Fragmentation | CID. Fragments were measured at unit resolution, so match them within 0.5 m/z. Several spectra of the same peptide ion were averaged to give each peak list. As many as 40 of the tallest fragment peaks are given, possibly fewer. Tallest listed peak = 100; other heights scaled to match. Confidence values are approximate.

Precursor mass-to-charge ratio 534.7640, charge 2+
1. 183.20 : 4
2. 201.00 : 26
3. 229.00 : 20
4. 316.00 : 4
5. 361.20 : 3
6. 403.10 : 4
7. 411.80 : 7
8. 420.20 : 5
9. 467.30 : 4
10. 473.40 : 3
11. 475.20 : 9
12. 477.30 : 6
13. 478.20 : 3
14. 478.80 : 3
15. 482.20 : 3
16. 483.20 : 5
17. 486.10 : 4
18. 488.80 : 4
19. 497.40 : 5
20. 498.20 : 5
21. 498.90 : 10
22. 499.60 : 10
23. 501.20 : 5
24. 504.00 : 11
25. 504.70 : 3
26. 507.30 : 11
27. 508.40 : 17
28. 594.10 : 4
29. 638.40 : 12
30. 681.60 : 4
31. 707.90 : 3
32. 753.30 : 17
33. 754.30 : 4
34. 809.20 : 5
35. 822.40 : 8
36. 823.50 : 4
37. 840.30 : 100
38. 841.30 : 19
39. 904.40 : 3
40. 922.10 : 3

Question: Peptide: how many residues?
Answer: 9 residues long.

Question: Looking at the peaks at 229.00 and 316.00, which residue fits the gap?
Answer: Observed difference: 87.00. Matching residue: serine (S). Residue mass: 87.03.

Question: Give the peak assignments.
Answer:
840.30: y7
201.00: a2
229.00: b2
841.30: y7 M+1
753.30: y6
638.40: y5
475.20: y4
822.40: y7-H2O
477.30: y8++
809.20: b7
403.10: a4
754.30: y6 M+1
594.10: b5
823.50: y7-H2O M+1
316.00: b3
361.20: y3
904.40: b8-H2O

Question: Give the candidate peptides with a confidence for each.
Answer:
* DLSDYNTIK [0.99]